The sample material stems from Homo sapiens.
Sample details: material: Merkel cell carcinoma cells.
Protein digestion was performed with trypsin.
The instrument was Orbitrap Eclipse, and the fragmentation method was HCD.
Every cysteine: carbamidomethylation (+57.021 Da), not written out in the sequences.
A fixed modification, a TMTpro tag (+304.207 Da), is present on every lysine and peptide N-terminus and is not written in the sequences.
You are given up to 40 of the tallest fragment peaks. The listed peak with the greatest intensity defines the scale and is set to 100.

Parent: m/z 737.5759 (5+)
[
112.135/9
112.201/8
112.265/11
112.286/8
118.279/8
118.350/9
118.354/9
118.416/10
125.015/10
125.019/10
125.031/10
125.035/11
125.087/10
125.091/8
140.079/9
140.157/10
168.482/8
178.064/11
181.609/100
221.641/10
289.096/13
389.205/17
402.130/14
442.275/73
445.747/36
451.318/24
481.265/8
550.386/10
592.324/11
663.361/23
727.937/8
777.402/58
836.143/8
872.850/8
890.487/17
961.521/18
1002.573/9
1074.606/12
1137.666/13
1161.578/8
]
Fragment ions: 442.275 is y4; 221.641 is y4++; 1137.666 is y10; 1161.578 is y20++; 592.324 is b3; 663.361 is b4; 777.402 is b5; 890.487 is b6; 961.521 is b7; 1074.606 is b8
First choice: ETGANLAICQWGFDDEANHLLLQNNLPAVR
Estimated confidence: 0.90
Other candidates: none in contention
Modified residues: only the fixed ones | Molecular formula: C155[13C]7H252N44[15N]2O50S | Error: -1.5 ppm | Share of listed intensity explained: 36% | Bond coverage: 9 of 29 | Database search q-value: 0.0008 | Precursor neutral mass: 3682.843 Da | Order taken from the database: E1-G3, C9-Q10, W11-L20, L21-L26, P27-R30